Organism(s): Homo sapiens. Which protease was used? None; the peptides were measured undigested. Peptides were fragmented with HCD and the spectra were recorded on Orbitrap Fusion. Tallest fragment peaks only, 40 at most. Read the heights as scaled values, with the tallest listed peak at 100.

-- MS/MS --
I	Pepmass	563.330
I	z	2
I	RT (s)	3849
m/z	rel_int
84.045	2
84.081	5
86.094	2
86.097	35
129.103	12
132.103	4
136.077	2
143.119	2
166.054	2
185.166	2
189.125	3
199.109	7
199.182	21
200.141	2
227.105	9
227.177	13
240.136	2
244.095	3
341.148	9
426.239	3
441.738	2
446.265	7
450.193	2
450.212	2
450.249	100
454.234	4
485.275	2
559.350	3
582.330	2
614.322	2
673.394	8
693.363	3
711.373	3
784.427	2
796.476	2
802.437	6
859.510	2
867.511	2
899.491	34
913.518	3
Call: LLPENLKEGL, 0.99
Modifications: none; Chemical formula: C51H88N12O16; Monoisotopic mass: 1124.6441 Da; Share of listed intensity explained: 86%; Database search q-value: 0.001; Organism: Homo sapiens; Neutral mass: 1124.645 Da; Order taken from the database: K7-E8
What each peak is: E-H2O immonium at 84.045, K-NH3 immonium at 84.081, L/I immonium at 86.097, y1 at 132.103, y2 at 189.125, int. PE-CO at 199.109, a2 at 199.182, int. PE at 227.105, b2 at 227.177, int. EN at 244.095, int. PEN at 341.148, y8-NH3^2 at 441.738, y4 at 446.265, y8^2 at 450.249, int. LPEN at 454.234, int. ENLK at 485.275, y5 at 559.350, int. PENLK at 582.330, y6 at 673.394, int. PENLKE at 711.373, y7-H2O at 784.427, y7 at 802.437, y8 at 899.491